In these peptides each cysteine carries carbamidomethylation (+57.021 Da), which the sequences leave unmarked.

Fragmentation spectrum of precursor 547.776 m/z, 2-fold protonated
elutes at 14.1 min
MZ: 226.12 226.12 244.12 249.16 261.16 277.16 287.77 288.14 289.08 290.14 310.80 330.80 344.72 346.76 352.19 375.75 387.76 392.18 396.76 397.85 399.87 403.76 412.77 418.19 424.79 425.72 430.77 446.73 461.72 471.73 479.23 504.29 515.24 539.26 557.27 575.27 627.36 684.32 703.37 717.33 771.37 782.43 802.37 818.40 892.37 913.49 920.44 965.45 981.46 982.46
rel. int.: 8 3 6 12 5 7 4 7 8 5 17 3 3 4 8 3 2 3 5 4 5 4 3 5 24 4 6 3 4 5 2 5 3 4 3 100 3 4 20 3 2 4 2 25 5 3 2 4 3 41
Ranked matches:
#1 LYDKPSTDR | 0.99
Mods: none; Elemental formula: C47H75N13O17; Calculated monoisotopic mass: 1093.5404 Da; Intensity explained: 47%; Backbone bonds with an ion: 6 of 8; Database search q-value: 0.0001; Protein match: Deoxyribodipyrimidine photo-lyase (CCNA_01495, A0A0H3C7H5); Location: 112-120; Protein's organism: Caulobacter vibrioides; Measured neutral mass: 1093.537 Da
Peak assignments: a2+ = 249.16, b2+ = 277.16, y5++ = 288.14, y2+ = 290.14, y6++ = 352.19, b3+ = 392.18, prec-NH3++ = 539.26, y5-H2O+ = 557.27, y5+ = 575.27, y6+ = 703.37, y7+ = 818.40, b8+ = 920.44, y8+ = 981.46

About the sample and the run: Sample source (organism): Caulobacter vibrioides NA1000. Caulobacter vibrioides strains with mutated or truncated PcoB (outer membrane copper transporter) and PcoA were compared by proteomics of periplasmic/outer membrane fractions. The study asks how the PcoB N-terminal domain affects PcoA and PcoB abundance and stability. Experimental condition: strain: NA1000; medium: PYE. Proteins were digested with trypsin. Note that the instrument was timsTOF Pro.